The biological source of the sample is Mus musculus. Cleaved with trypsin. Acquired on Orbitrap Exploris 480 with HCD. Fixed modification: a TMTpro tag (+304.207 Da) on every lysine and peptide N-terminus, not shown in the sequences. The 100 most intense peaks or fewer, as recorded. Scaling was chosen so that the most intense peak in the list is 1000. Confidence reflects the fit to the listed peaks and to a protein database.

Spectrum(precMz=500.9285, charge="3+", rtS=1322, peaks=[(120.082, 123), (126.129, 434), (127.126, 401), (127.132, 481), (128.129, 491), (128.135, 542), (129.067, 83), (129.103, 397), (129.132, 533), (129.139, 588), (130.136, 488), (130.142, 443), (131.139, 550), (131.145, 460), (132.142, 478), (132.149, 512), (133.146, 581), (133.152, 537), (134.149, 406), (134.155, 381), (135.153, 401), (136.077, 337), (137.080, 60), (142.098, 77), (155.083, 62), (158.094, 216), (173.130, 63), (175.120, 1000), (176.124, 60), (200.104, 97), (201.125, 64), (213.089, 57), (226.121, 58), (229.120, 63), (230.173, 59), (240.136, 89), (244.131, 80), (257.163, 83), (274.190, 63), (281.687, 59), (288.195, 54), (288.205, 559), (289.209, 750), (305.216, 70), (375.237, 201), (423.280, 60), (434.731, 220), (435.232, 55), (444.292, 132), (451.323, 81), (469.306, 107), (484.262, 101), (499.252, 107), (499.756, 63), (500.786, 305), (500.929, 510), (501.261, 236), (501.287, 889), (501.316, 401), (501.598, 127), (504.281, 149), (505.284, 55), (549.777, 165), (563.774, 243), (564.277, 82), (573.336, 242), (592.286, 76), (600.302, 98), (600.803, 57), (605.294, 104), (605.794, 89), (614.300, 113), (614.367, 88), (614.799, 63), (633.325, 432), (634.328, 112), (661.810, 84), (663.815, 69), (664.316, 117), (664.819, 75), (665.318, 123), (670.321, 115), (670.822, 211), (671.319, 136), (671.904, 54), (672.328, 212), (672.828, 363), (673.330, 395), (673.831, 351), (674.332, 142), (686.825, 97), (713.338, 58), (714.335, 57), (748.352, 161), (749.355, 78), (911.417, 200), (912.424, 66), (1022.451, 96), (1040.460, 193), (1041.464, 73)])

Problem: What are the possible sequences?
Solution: REYDEETVR (very high, 99%)

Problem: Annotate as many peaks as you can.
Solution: y1 175.120; y2 274.190; y3 375.237; y4 504.281; y5 633.325; y6 748.352; y7 911.417; y8 1040.460; b4^2+ 434.731; b5^2+ 499.252; b6^2+ 563.774; b7^2+ 614.300; y1-NH3 158.094; y2-NH3 257.163; y4-NH3^2+ 244.131; y8-H2O 1022.451; b2-NH3 573.336; b7-H2O^2+ 605.294; precursor^3+ 500.929; immonium Y 136.077; tag ion 305.216; tag reporter 126.129; tag reporter 127.126; tag reporter 127.132; tag reporter 128.129; tag reporter 128.135; tag reporter 129.132; tag reporter 129.139; tag reporter 130.136; tag reporter 130.142; tag reporter 131.139; tag reporter 131.145; tag reporter 132.142; tag reporter 132.149; tag reporter 133.146; tag reporter 133.152; tag reporter 134.149; tag reporter 134.155; tag reporter 135.153; immonium Y isotope 137.080; y1 isotope 176.124; b4^2+ isotope 435.232; b5^2+ isotope 499.756; precursor^3+ isotope 501.261; precursor^3+ 2nd isotope 501.598; y4 isotope 505.284; b6^2+ isotope 564.277; b7-H2O^2+ isotope 605.794; b7^2+ isotope 614.799; y5 isotope 634.328; y6 isotope 749.355; y7 isotope 912.424; y8 isotope 1041.464

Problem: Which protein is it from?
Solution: NAD kinase 2, mitochondrial (Nadk2, Q8C5H8), residues 130 to 138.

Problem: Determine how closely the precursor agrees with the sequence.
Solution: Computed m/z 500.9253, giving +6.4 ppm error.

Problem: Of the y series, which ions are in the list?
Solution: y1, y2, y3, y4, y5, y6, y7 and y8.